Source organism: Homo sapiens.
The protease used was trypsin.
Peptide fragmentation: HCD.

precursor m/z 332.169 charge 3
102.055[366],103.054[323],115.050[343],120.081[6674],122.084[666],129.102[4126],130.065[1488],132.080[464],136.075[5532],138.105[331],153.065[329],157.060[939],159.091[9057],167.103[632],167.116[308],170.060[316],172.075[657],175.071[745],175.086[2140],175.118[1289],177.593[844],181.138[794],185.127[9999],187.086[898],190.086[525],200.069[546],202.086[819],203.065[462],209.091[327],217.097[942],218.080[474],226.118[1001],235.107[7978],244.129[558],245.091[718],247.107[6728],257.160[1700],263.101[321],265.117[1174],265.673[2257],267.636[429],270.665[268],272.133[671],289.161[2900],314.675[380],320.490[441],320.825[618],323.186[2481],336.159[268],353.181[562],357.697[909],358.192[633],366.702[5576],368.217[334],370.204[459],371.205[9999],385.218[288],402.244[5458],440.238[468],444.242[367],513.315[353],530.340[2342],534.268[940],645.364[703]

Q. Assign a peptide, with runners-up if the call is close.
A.
1) DFSDKINR - confident

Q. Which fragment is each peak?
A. 175.118: y(1), 289.161: y(2), 402.244: y(3), 530.340: y(4), 265.673: y(4)++, 645.364: y(5), 323.186: y(5)++, 366.702: y(6)++, 440.238: y(7)++, 263.101: b(2), 272.133: y(2)-NH3, 385.218: y(3)-NH3, 513.315: y(4)-NH3, 257.160: y(4)-NH3++, 314.675: y(5)-NH3++, 357.697: y(6)-H2O++, 358.192: y(6)-NH3++, 245.091: b(2)-H2O, 235.107: a(2), 444.242: internal SDKI, 120.081: imm. F

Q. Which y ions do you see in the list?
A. y1, y2, y3, y4, y5, y6 and y7.

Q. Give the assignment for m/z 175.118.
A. m/z 175.118 is labelled y(1), which refers to the last residue (R), charge 1+.

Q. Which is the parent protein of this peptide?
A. Programmed cell death 6-interacting protein (PDCD6IP, Q8WUM4), residues 299 to 306.